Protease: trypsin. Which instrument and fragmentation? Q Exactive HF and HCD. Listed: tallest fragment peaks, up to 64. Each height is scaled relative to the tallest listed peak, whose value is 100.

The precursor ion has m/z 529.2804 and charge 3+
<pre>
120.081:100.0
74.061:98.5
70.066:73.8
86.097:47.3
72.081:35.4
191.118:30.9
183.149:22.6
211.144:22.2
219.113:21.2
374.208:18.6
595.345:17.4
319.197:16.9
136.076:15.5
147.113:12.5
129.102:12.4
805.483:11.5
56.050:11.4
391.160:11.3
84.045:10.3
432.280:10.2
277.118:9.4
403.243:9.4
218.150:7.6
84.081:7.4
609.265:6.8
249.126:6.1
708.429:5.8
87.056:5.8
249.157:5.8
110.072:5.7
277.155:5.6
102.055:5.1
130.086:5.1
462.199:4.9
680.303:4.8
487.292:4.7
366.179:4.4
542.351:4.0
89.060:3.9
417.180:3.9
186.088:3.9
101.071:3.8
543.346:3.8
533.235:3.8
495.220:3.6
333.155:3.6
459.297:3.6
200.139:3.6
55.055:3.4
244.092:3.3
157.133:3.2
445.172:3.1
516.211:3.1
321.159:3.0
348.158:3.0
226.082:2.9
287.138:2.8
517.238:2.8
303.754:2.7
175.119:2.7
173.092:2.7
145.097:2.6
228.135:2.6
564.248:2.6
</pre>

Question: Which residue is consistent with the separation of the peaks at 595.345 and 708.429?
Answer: They sit 113.084 apart, and that matches leucine or isoleucine (L/I) (residue mass 113.084).

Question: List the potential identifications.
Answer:
  FAFENATPLYITAK	99%

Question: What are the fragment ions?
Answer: Imm-P 70.066, y1++ 74.061, Imm-E-H2O 84.045, Imm-K-NH3 84.081, Imm-L/I 86.097, Imm-N 87.056, Imm-E 102.055, Imm-F 120.081, y1-H2O 129.102, y1-NH3 130.086, Imm-Y 136.076, internal AT-CO 145.097, y1 147.113, internal AT 173.092, internal PL-CO 183.149, internal NA 186.088, a2 191.118, y2-H2O 200.139, internal PL 211.144, y2 218.150, b2 219.113, internal EN-H2O 226.082, internal EN 244.092, internal FE 277.118, internal LY 277.155, y3 319.197, internal AFE 348.158, b3 366.179, internal PLY 374.208, internal FEN 391.160, y7++ 403.243, y4 432.280, internal AFEN 462.199, internal PLYI 487.292, b4 495.220, y5 595.345, b5 609.265, b6 680.303, y6 708.429, y7 805.483

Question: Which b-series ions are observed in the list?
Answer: b2, b3, b4, b5 and b6.

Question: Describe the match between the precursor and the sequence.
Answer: Compared with the calculated m/z (529.2802), the error amounts to +0.4 ppm.

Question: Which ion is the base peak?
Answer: m/z 120.081 is identified as Imm-F, representing the immonium ion of phenylalanine.